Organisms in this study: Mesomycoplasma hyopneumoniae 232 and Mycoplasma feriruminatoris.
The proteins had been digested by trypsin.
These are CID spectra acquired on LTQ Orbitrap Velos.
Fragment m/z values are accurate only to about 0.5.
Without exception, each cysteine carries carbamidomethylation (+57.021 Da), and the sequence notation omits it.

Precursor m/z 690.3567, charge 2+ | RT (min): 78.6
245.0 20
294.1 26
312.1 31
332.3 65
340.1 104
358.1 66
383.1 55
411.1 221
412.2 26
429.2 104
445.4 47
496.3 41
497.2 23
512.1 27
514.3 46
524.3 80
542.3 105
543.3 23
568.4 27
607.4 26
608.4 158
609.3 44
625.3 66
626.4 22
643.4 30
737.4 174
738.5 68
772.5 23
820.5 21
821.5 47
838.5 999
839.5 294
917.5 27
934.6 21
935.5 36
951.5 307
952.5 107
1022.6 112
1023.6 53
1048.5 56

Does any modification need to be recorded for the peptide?
No, there is none to report.

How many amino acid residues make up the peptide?
Residue count: 12.

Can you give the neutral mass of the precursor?
1378.699 Da, the result of (m/z minus 1.00728) times 2.

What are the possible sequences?
EDLAITEYLGQK (0.99)

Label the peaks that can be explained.
332.3 (y3 +GQK) | 445.4 (y4 +L) | 608.4 (y5 +Y) | 737.4 (y6 +E) | 838.5 (y7 +T) | 951.5 (y8 +I) | 1022.6 (y9 +A) | 568.4 (y10 2+ +L) | 245.0 (b2 +ED) | 358.1 (b3 +L) | 429.2 (b4 +A) | 542.3 (b5 +I) | 643.4 (b6 +T) | 772.5 (b7 +E) | 935.5 (b8 +Y) | 1048.5 (b9 +L) | 820.5 (y7-H2O) | 821.5 (y7-NH3) | 934.6 (y8-NH3) | 340.1 (b3-H2O) | 411.1 (b4-H2O) | 524.3 (b5-H2O) | 625.3 (b6-H2O) | 917.5 (b8-H2O) | 514.3 (a5) | 543.3 (b5 isotope) | 609.3 (y5 isotope) | 626.4 (b6-H2O isotope) | 738.5 (y6 isotope) | 839.5 (y7 isotope) | 952.5 (y8 isotope) | 1023.6 (y9 isotope)

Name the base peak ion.
The peak at m/z 838.5 belongs to y7, i.e. the last 7 residues (TEYLGQK), charge 1+.

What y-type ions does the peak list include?
y3, y4, y5, y6, y7, y8, y9 and y10.